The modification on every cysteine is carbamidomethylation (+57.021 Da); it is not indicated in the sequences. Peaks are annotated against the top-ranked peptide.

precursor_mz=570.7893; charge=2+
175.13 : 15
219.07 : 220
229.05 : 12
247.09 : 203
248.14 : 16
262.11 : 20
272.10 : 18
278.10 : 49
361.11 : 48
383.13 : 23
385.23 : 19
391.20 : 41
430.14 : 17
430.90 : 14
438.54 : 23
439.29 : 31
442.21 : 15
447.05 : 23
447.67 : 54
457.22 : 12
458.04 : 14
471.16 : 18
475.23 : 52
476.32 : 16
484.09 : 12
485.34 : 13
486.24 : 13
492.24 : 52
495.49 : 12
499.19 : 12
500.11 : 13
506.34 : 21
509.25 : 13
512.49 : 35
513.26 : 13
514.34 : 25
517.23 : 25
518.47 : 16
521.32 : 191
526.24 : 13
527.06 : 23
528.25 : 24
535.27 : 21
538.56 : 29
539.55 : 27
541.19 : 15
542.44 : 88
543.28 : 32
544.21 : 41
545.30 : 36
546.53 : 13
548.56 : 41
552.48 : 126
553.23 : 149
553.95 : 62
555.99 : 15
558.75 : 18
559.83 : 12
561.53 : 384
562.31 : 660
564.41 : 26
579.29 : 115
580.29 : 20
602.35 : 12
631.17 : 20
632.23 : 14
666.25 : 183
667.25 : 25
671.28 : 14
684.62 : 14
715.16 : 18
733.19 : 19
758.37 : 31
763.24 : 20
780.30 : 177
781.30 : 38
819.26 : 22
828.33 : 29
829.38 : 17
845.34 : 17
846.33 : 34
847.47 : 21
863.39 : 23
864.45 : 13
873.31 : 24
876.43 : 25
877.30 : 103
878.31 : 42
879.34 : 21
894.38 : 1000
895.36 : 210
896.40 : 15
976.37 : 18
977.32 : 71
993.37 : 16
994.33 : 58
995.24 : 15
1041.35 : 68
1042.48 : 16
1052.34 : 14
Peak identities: 278.10 y2 +MK, 391.20 y3 +L, 492.24 y4 +T, 579.29 y5 +S, 666.25 y6 +S, 780.30 y7 +N, 894.38 y8 +N, 447.67 y8^2+, 1041.35 y9 +F, 521.32 y9^2+, 247.09 b2 +VF, 361.11 b3 +N, 863.39 b8, 994.33 b9 +M, 763.24 y7-NH3, 876.43 y8-H2O, 877.30 y8-NH3, 544.21 b5-H2O, 846.33 b8-NH3, 977.32 b9-NH3, 219.07 a2, 561.53 prec-H2O^2+, 580.29 y5 M+1, 667.25 y6 M+1, 781.30 y7 M+1, 847.47 b8-NH3 M+1, 864.45 b8 M+1, 878.31 y8-NH3 M+1, 895.36 y8 M+1, 995.24 b9 M+1, 1042.48 y9 M+1
Candidate: VFNNSSTLMK
P(correct): 99%
PTMs: none; Chemical formula: C49H81N13O16S; Error: -0.4 ppm; Explained intensity: 60%; Backbone bonds with an ion: 9 of 9; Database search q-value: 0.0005; Observed mass: 1139.564 Da; Order not shown by the fragments: none

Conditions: Experimental condition: run type: standard; material: synthetic tryptic peptide pool. Which instrument and fragmentation? Orbitrap Fusion ETD and CID. Low-resolution MS/MS; allow 0.5 m/z on fragment masses. Material: synthetic peptides.